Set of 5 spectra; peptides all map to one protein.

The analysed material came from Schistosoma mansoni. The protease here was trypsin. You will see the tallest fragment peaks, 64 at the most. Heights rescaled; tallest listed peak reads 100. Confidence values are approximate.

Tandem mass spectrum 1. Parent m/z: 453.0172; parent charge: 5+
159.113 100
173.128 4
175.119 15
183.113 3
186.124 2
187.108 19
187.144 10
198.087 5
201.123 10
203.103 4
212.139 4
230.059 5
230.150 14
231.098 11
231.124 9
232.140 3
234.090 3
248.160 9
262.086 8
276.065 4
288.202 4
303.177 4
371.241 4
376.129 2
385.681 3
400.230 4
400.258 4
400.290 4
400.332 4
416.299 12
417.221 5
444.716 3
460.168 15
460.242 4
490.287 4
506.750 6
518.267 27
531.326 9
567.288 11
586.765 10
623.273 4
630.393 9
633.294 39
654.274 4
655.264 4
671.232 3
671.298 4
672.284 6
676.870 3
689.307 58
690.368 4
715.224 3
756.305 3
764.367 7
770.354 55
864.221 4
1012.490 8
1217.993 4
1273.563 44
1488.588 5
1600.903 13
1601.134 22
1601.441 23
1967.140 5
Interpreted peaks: {"y1": 175.119, "y2": 232.140, "y3": 303.177, "y4": 417.221, "y5": 518.267, "y6": 633.294, "y7": 770.354, "y7(2+)": 385.681, "y10": 1012.490, "y10(2+)": 506.750, "y11(2+)": 586.765, "y12": 1273.563, "b2": 230.150, "b4": 460.242, "b6": 689.307, "b2-18": 212.139, "b6-18": 671.298, "b6-17": 672.284, "int. SV-28": 159.113, "int. IS-28": 173.128, "int. IS-18": 183.113, "int. GK": 186.124, "int. SV": 187.108, "int. IS": 201.123, "int. TE-28": 203.103, "int. TE": 231.098, "int. TC(+57.02)-28": 234.090, "int. TC(+57.02)": 262.086, "int. TC(+57.02)GG": 376.129, "int. TEND": 460.168}
Ranked matches:
1. TKTENDISVTC(+57.02)GGKHDTNAGR	confident, 99%

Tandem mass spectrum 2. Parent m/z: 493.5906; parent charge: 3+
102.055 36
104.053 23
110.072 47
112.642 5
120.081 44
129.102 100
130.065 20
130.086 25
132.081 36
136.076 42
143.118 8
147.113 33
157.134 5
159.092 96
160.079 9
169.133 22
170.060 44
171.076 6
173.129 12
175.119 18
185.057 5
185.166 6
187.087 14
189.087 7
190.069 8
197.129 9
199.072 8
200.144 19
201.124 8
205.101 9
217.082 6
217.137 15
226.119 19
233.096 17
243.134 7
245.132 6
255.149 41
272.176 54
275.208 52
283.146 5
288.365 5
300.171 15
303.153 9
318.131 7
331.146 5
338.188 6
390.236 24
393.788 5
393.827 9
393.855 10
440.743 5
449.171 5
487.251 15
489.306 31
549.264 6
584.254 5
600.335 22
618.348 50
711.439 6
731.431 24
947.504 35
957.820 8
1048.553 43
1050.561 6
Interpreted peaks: {"y1": 147.113, "y2": 275.208, "y3": 390.236, "y4": 489.306, "y5": 618.348, "y6": 731.431, "y8": 947.504, "y9": 1048.553, "b2": 300.171, "y1-18": 129.102, "y1-17": 130.086, "y5-18": 600.335, "a2": 272.176, "int. TS-18": 171.076, "int. TS": 189.087, "int. SE-18": 199.072, "int. MT-28": 205.101, "int. SE": 217.082, "int. LM-28": 217.137, "int. MT": 233.096, "int. EI": 243.134, "int. LM": 245.132, "int. TSE": 318.131, "int. MTSE": 449.171, "imm. E": 102.055, "imm. M": 104.053, "imm. W": 159.092}
Ranked matches:
1. WLMTSEIEVDKK	confident, 99%

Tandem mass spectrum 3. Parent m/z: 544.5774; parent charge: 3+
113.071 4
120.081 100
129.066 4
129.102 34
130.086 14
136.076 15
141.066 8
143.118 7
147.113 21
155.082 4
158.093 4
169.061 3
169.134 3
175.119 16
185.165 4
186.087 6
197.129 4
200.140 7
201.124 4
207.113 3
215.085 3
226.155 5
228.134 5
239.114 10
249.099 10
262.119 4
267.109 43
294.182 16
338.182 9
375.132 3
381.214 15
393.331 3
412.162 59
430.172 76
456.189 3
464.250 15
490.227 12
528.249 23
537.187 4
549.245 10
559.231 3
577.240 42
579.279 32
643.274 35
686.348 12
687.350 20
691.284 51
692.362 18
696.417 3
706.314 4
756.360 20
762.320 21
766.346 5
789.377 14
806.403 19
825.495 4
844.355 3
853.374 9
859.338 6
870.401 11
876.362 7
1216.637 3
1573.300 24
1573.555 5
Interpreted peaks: {"y1": 147.113, "y2": 294.182, "y3": 381.214, "y4": 528.249, "y5": 643.274, "y6": 756.360, "y7": 870.401, "b2": 267.109, "b3": 430.172, "b4": 577.240, "b5": 691.284, "b6": 762.320, "b7": 876.362, "y1-18": 129.102, "y1-17": 130.086, "y4-64": 464.250, "y5-64": 579.279, "y6-64": 692.362, "y7-64": 806.403, "y7-17": 853.374, "b2-18": 249.099, "b3-18": 412.162, "b4-18": 559.231, "b7-17": 859.338, "a2": 239.114, "a4": 549.245, "int. NA-28": 158.093, "int. NA": 186.087, "int. NL-28": 200.140, "int. NL": 228.134, "int. FN": 262.119, "imm. F": 120.081, "imm. Y": 136.076}
Ranked matches:
1. HEYFNANLDM(+15.99)SFK	confident, 99%

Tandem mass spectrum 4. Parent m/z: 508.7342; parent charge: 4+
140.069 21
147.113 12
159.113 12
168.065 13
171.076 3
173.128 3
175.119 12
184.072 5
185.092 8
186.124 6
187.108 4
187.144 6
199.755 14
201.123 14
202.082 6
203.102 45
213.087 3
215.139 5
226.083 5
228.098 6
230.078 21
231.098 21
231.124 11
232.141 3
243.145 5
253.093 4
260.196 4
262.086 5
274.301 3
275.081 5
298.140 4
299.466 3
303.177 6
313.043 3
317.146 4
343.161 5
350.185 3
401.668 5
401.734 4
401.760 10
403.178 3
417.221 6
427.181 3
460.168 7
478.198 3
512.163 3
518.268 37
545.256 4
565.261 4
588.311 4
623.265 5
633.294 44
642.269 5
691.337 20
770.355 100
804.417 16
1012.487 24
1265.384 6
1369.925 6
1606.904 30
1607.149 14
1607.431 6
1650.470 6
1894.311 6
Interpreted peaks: {"y1": 175.119, "y2": 232.141, "y3": 303.177, "y4": 417.221, "y5": 518.268, "y6": 633.294, "y7": 770.355, "y10": 1012.487, "b2": 231.098, "b4": 460.168, "b2-18": 213.087, "b6-18": 642.269, "a2": 203.102, "int. SV-28": 159.113, "int. IS-28": 173.128, "int. GK": 186.124, "int. SV": 187.108, "int. IS": 201.123, "int. ND-28": 202.082, "int. ND": 230.078, "int. GGK": 243.145, "int. HD": 253.093, "int. TC(+57.02)": 262.086, "int. C(+57.02)GG": 275.081, "int. NDI": 343.161, "int. C(+57.02)GGK": 403.178}
Ranked matches:
1. TENDISVTC(+57.02)GGKHDTNAGR	confident, 99%

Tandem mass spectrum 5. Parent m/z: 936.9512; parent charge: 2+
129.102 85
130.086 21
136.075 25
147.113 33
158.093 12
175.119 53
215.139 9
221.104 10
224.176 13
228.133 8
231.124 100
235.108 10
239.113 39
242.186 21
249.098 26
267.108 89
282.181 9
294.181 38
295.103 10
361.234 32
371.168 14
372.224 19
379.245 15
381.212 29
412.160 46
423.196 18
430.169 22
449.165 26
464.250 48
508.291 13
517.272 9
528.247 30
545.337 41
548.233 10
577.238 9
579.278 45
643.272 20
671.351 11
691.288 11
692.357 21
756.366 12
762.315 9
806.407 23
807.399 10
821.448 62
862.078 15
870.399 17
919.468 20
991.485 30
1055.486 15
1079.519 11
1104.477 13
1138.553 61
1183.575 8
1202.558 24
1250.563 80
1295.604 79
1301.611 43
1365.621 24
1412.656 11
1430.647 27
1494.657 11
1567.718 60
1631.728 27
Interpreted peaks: {"y1": 147.113, "y2": 294.181, "y3": 381.212, "y4": 528.247, "y5": 643.272, "y6": 756.366, "y7": 870.399, "y9": 1055.486, "y10": 1202.558, "y11": 1365.621, "y12": 1494.657, "y13": 1631.728, "b2": 242.186, "b3": 379.245, "b4": 508.291, "b5": 671.351, "y1-18": 129.102, "y1-17": 130.086, "y4-64": 464.250, "y5-64": 579.278, "y6-64": 692.357, "y7-64": 806.407, "y9-64": 991.485, "y10-64": 1138.553, "y11-64": 1301.611, "y13-64": 1567.718, "b2-18": 224.176, "b3-18": 361.234, "int. HEY-18": 412.160, "int. HEY": 430.169, "int. HEYF": 577.238, "imm. Y": 136.075}
Ranked matches:
1. LKHEYFNANLDM(+15.99)SFK	confident, 99%

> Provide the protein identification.
Voltage-dependent anion-selective channel,putative (G4M1U8).

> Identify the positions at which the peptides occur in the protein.
TKTENDISVTCGGKHDTNAGR (31-51), TENDISVTCGGKHDTNAGR (33-51), WLMTSEIEVDKK (76-87), LKHEYFNANLDMSFK (115-129), HEYFNANLDMSFK (117-129).

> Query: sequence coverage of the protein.
48 of 282 residues, which is 17%.